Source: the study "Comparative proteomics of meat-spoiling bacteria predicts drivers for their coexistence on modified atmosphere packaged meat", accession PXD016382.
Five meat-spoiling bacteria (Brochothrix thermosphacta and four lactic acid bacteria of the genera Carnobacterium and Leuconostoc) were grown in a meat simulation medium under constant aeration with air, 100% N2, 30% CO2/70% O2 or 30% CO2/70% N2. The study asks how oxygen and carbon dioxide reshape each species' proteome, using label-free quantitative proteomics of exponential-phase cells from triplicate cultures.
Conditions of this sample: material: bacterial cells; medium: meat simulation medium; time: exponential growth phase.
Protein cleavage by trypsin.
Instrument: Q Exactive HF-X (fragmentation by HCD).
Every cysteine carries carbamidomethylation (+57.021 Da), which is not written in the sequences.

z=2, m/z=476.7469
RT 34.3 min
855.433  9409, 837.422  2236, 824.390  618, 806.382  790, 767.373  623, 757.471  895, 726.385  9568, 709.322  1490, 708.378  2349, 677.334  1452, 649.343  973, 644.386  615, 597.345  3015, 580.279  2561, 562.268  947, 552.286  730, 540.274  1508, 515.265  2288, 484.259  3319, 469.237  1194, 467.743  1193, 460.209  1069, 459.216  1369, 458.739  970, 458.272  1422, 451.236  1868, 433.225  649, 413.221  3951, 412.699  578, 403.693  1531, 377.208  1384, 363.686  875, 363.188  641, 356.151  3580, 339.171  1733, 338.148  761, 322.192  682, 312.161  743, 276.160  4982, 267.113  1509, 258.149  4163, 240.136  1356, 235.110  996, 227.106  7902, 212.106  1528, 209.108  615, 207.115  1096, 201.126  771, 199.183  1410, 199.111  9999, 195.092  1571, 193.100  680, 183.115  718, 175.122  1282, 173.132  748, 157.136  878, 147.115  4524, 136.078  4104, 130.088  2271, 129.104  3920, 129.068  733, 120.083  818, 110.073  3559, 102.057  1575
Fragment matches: 147.115 is y1+; 276.160 is y2+; 413.221 is y3+; 484.259 is y4+; 597.345 is y5+; 726.385 is y6+; 855.433 is y7+; 227.106 is b2+; 356.151 is b3+; 469.237 is b4+; 540.274 is b5+; 677.334 is b6+; 339.171 is b6++; 806.382 is b7+; 403.693 is b7++; 129.104 is y1-H2O+; 130.088 is y1-NH3+; 258.149 is y2-H2O+; 708.378 is y6-H2O+; 837.422 is y7-H2O+; 199.111 is a2+; 649.343 is a6+; 467.743 is precursor-H2O++; 209.108 is internal AH; 267.113 is internal HE; 322.192 is internal LAH; 338.148 is internal AHE; 451.236 is internal ELAH; 102.057 is imm E; 110.073 is imm H
Putative peptide: PEELAHEK
Probability: 99%
Elemental formula: C41H65N11O15
Precursor mass error: +13.7 ppm
Bonds covered: 7 of 7
Taxon: Brochothrix thermosphacta
Peptide ends: one end was not made by the enzyme
Residues the ladder does not order: none